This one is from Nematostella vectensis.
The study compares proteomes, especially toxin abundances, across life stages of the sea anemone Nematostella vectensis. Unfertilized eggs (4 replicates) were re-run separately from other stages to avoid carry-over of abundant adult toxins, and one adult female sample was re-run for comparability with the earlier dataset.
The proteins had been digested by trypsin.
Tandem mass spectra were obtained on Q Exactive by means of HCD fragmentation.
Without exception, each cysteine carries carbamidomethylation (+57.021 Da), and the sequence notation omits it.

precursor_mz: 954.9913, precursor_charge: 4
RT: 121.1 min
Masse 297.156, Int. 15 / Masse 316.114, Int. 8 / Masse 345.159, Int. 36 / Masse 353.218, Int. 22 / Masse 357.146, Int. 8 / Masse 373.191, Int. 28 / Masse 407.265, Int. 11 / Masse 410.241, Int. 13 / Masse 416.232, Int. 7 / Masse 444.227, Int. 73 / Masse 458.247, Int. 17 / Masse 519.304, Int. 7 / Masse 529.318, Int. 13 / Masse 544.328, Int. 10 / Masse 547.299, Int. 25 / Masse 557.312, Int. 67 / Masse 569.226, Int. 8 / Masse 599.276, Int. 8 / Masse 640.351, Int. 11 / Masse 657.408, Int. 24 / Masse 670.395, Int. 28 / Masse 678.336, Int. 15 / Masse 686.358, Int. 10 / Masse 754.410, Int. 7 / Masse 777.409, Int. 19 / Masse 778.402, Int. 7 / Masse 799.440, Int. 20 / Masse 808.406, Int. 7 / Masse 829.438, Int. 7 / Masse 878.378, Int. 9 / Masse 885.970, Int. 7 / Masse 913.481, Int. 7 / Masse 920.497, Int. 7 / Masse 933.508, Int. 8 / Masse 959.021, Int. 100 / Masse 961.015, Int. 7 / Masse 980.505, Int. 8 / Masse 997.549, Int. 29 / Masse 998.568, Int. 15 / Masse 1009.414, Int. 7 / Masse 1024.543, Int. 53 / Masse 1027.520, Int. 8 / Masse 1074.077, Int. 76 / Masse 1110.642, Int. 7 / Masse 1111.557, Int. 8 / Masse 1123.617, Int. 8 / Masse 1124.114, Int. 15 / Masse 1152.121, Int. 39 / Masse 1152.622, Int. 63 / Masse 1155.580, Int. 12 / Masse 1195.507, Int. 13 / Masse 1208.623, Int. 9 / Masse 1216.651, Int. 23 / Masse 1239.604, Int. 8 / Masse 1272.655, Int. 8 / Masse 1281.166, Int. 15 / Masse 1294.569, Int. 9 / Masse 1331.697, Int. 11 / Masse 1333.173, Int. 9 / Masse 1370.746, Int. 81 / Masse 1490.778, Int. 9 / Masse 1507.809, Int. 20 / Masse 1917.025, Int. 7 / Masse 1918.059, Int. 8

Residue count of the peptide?
33 amino acid residues.

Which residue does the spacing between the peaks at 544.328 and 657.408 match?
Spacing 113.080 -> leucine or isoleucine (L/I), residue mass 113.084.

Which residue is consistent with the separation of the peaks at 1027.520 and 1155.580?
The gap amounts to 128.060; the matching residue is glutamine (Q) at residue mass 128.059.

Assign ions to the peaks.
ion	m/z
y3 +FLK	407.265
y4 +H	544.328
y5 +L	657.408
y8 +PQD	997.549
y9 +L	1110.642
y11 +PY	1370.746
y12 +H	1507.809
y12^2	754.410
y16	1917.025
y16^2	959.021
y17^2 +M	1024.543
y18^2 +V	1074.077
y19^2 +V	1123.617
y20^2 +G	1152.121
y21^2 +E	1216.651
y22^2 +E	1281.166
y23^2 +T	1331.697
b3 +VIC	373.191
b4 +A	444.227
b5 +I	557.312
b6 +L	670.395
b7 +E	799.440
b8 +N	913.481
b9 +N	1027.520
b10 +Q	1155.580
y9-NH3^2	547.299
y12-NH3	1490.778
b11-NH3	1239.604
a4	416.232
a5	529.318
internal PQA	297.156
internal EEG	316.114
internal ICA	345.159
internal PQAL	410.241
internal ICAI	458.247
y19^2+i	1124.114
y20^2+i	1152.622

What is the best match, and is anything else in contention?
VICAILENNQTEEGVVMPQALHPYLPQDLHFLK 0.99

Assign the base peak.
The peak at m/z 959.021 is y16^2: the last 16 residues (PQALHPYLPQDLHFLK), charge 2+.